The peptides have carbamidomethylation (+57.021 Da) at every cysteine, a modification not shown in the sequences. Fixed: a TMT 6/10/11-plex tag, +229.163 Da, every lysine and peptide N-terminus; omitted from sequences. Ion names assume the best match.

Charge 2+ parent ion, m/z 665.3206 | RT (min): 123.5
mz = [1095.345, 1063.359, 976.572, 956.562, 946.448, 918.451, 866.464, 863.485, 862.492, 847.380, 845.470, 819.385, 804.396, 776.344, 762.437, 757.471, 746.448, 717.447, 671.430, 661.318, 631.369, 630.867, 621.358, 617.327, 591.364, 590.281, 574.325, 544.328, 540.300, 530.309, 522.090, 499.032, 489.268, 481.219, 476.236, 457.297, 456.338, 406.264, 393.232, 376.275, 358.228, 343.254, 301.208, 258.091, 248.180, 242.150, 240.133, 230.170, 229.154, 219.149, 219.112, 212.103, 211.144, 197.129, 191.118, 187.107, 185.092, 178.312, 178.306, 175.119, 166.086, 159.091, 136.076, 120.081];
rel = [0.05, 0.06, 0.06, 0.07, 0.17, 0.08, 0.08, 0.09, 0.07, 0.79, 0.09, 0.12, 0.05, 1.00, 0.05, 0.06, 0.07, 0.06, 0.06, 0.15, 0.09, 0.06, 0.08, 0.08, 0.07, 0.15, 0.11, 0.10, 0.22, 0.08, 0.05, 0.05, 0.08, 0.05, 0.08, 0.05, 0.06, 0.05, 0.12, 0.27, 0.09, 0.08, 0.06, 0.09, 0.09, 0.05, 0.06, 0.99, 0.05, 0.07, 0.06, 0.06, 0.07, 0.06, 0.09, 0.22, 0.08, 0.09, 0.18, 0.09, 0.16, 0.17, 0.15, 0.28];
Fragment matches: y1 +F (166.086); b2 +DM (476.236); b3 +N (590.281); b4 +A (661.318); b5 +D (776.344); b6 +A (847.380); b7 +V (946.448); y2-H2O (219.112); a6 (819.385); a7 (918.451); imm F (120.081); intact tag (230.170)
Possible peptides:
- DMNADAVFAF, 99%
PTMs: only the fixed ones | Elemental formula: C57[13C]4H89N12[15N]O18S | Monoisotopic mass: 1328.6274 Da | Mass error: -0.5 ppm | Share of listed intensity explained: 47% | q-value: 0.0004 | Peptide ends: one end was not made by the enzyme

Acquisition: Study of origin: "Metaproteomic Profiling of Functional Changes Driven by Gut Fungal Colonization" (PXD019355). Species of origin: Mus musculus. Experimental condition: material: jejunal tissue. Protease used: trypsin. Instrument: Orbitrap Fusion Lumos, HCD.